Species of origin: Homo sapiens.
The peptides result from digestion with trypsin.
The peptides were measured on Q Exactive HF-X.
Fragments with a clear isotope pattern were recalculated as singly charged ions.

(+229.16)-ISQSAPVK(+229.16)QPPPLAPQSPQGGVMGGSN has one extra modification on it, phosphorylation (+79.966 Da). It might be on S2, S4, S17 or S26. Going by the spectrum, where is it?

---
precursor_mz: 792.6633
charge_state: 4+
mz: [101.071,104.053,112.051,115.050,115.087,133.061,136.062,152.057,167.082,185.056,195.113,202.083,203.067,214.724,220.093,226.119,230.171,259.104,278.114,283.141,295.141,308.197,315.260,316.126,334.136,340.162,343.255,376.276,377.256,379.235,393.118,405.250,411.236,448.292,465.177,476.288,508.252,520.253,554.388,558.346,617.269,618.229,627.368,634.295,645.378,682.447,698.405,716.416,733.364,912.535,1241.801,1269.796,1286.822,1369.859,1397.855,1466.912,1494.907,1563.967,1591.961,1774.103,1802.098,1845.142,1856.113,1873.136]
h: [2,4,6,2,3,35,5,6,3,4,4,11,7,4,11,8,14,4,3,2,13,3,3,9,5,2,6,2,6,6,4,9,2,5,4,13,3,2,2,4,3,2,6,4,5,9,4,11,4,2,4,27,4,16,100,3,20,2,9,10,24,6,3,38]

The modification lies on S17, hence (+229.16)-ISQSAPVK(+229.16)QPPPLAPQS(+79.97)PQGGVMGGSN. Ion(s) y2 at 220.093, y4 at 334.136 and y5 at 465.177: match for S17, no match for S26. The signal assigned to b8 at 1269.796, b9 at 1397.855 and b14 at 1873.136 is compatible with S17 and not with S4. With the modification on S17 there is a fit to b8 at 1269.796, b9 at 1397.855 and b14 at 1873.136; with it on S2 there is not.

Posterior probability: 99%
Peak annotations: y1 at 133.061, y2 at 220.093, y4 at 334.136, y5 at 465.177, b1 at 343.255, b3 at 558.346, b4 at 645.378, b5 at 716.416, b7 at 912.535, b8 at 1269.796, b9 at 1397.855, b10 at 1494.907, b11 at 1591.961, b13 at 1802.098, b14 at 1873.136, y1-H2O at 115.050, y2-H2O at 202.083, y2-NH3 at 203.067, y3-H2O at 259.104, y4-H2O at 316.126, b4-H2O at 627.368, b5-H2O at 698.405, b14-NH3 at 1856.113, a1 at 315.260, a8 at 1241.801, a9 at 1369.859, a10 at 1466.912, a11 at 1563.967, a13 at 1774.103, a14 at 1845.142, PP internal at 195.113, QP internal at 226.119, PQG internal at 283.141, PPL internal at 308.197, PQGG internal at 340.162, PPLA internal at 379.235, PQS(+79.97) internal at 393.118, PPPL internal at 405.250, PPPLA internal at 476.288, PVK(+229.16) internal at 554.388, PQS(+79.97)PQ internal at 618.229, PVK(+229.16)Q internal at 682.447, Q immonium at 101.071, M immonium at 104.053, cleaved tag at 230.171